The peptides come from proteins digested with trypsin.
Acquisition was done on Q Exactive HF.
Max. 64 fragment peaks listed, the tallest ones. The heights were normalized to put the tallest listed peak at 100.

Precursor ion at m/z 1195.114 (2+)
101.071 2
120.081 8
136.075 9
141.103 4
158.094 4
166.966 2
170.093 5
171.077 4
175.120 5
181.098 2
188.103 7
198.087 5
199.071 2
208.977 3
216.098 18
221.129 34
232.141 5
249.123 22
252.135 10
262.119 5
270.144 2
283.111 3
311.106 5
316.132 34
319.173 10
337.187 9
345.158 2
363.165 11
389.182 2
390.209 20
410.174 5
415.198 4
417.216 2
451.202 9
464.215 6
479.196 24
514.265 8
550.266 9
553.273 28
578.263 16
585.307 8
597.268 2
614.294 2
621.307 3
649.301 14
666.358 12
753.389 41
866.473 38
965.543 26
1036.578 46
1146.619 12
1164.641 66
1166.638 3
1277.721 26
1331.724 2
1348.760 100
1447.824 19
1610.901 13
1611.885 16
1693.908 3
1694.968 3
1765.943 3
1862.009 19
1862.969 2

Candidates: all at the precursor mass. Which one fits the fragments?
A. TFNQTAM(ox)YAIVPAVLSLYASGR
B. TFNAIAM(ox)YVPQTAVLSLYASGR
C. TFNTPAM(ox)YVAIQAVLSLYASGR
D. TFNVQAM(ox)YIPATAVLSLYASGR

Answer: C
Matched ions (b and y): 12 for A, 12 for B, 18 for C and 12 for D.

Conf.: high
Identified fragments:
1348.760 y13
1164.641 y11
1036.578 y10
753.389 y7
866.473 y8
221.129 a2
316.132 int. PAM(ox)
553.273 y5
1277.721 y12
965.543 y9
479.196 int. PAM(ox)Y
249.123 b2
390.209 y4
1447.824 y14
1862.009 y18-CH4SO
216.098 int. NT
578.263 int. PAM(ox)YV
649.301 int. PAM(ox)YVA
1610.901 y15
666.358 y6
1146.619 y11-H2O
363.165 b3
319.173 y3
252.135 int. TPA-H2O
136.075 imm Y
120.081 imm F
188.103 int. NT-CO
464.215 b4
410.174 int. M(ox)YV
175.120 y1
198.087 int. NT-H2O
262.119 int. FN
232.141 y2
311.106 int. M(ox)Y
158.094 y1-NH3
283.111 int. M(ox)Y-CO
270.144 int. TPA
614.294 b6-H2O
345.158 b3-H2O
1331.724 y13-NH3
101.071 imm Q